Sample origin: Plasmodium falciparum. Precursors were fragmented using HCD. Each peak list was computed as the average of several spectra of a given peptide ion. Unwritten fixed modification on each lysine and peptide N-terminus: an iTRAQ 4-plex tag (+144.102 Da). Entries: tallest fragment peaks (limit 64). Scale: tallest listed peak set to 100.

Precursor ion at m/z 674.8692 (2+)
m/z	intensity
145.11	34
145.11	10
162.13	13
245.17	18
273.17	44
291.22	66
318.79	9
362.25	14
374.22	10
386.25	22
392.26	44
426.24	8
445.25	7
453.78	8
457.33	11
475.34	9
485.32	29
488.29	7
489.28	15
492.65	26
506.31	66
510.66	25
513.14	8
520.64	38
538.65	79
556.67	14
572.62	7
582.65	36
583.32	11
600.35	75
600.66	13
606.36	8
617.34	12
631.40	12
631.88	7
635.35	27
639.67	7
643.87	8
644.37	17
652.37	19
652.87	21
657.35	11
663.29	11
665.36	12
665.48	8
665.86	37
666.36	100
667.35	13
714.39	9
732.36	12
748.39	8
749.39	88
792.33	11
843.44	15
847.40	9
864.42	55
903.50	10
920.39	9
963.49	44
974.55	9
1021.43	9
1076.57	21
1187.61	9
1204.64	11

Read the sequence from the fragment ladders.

The precursor's neutral mass is 1347.724 Da, given m/z 674.8692 and charge 2+.

Take water plus a proton (19.018) as the start and read the y series from the C-terminus:
y1 291.22: +272.20 = K(+144.10)
y2 392.26: +101.04 = T
y3 506.31: +114.05 = N
y4 635.35: +129.04 = E
y5 749.39: +114.04 = N
y6 864.42: +115.03 = D
y7 963.49: +99.07 = V
y8 1076.57: +113.08 = L/I
Spacing between the final y ion and MH+: 272.16 = Q with the terminal +144.10

In the b series, reading runs from the N-terminus and begins at a proton (1.007):
b1 273.17: +272.16 = Q with the terminal +144.10
b2 386.25: +113.08 = L/I
b3 485.32: +99.07 = V
b4 600.35: +115.03 = D
b5 714.39: +114.04 = N
b6 843.44: +129.05 = E
Interval from the last b ion to the full peptide (MH+ less H2O): 487.28 = a gap of unknown composition

QIVDNENTK is the matched peptide, and its calculated mass is 1347.724 Da. Note that the steps do not separate L from I.

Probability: 99%
Assigned peaks:
291.22	y1
392.26	y2
506.31	y3
635.35	y4
749.39	y5
864.42	y6
963.49	y7
1076.57	y8
273.17	b1
386.25	b2
485.32	b3
600.35	b4
714.39	b5
843.44	b6
488.29	y3-H2O
489.28	y3-NH3
617.34	y4-H2O
732.36	y5-NH3
847.40	y6-NH3
583.32	b4-NH3
245.17	a1
457.33	a3
665.86	precursor-H2O++
666.36	precursor-NH3++
145.11	tag ion